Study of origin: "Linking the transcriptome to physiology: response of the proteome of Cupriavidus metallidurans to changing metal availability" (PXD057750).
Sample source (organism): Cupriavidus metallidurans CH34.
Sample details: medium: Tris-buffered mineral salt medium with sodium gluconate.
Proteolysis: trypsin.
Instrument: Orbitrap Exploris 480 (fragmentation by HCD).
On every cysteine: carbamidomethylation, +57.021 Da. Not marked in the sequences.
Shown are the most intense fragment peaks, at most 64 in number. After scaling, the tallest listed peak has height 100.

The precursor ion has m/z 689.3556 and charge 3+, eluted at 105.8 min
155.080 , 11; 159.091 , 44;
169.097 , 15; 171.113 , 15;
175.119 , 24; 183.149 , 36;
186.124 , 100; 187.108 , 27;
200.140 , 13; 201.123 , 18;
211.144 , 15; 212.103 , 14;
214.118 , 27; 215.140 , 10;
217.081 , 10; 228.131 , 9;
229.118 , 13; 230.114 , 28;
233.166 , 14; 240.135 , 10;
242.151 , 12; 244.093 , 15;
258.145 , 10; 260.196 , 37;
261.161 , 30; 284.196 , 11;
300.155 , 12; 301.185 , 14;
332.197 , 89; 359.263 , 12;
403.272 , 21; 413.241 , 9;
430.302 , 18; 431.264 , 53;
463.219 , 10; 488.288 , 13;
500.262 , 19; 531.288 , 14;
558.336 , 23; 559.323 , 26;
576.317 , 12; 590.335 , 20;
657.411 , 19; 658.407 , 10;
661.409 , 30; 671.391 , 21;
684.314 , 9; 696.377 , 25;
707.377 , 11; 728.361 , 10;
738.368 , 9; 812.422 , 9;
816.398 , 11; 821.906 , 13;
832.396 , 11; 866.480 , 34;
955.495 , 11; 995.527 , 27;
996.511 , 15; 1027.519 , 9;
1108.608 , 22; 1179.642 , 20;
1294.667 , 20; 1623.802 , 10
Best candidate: NVTQTDLDALEGLHAELAR
Match confidence: 0.99
Next best: none
PTMs: none
Formula: C87H144N26O32
Theoretical neutral mass: 2065.0440 Da
Precursor mass error: +0.5 ppm
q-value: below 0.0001
Precursor neutral mass: 2065.045 Da
Fragment ions:
155.080 , 11 <none>; 159.091 , 44 <none>;
169.097 , 15 <none>; 171.113 , 15 <none>;
175.119 , 24 <y1>; 183.149 , 36 <none>;
186.124 , 100 <a2>; 187.108 , 27 <none>;
200.140 , 13 <none>; 201.123 , 18 <none>;
211.144 , 15 <none>; 212.103 , 14 <none>;
214.118 , 27 <b2>; 215.140 , 10 <none>;
217.081 , 10 <none>; 228.131 , 9 <none>;
229.118 , 13 <none>; 230.114 , 28 <none>;
233.166 , 14 <none>; 240.135 , 10 <none>;
242.151 , 12 <none>; 244.093 , 15 <none>;
258.145 , 10 <none>; 260.196 , 37 <none>;
261.161 , 30 <none>; 284.196 , 11 <none>;
300.155 , 12 <int LDA>; 301.185 , 14 <none>;
332.197 , 89 <none>; 359.263 , 12 <none>;
403.272 , 21 <none>; 413.241 , 9 <int LDAL>;
430.302 , 18 <none>; 431.264 , 53 <none>;
463.219 , 10 <none>; 488.288 , 13 <y4>;
500.262 , 19 <none>; 531.288 , 14 <none>;
558.336 , 23 <none>; 559.323 , 26 <y5>;
576.317 , 12 <none>; 590.335 , 20 <y11^2>;
657.411 , 19 <none>; 658.407 , 10 <none>;
661.409 , 30 <none>; 671.391 , 21 <none>;
684.314 , 9 <none>; 696.377 , 25 <y6>;
707.377 , 11 <none>; 728.361 , 10 <none>;
738.368 , 9 <none>; 812.422 , 9 <y15^2>;
816.398 , 11 <none>; 821.906 , 13 <none>;
832.396 , 11 <none>; 866.480 , 34 <y8>;
955.495 , 11 <none>; 995.527 , 27 <y9>;
996.511 , 15 <none>; 1027.519 , 9 <none>;
1108.608 , 22 <y10>; 1179.642 , 20 <y11>;
1294.667 , 20 <y12>; 1623.802 , 10 <y15>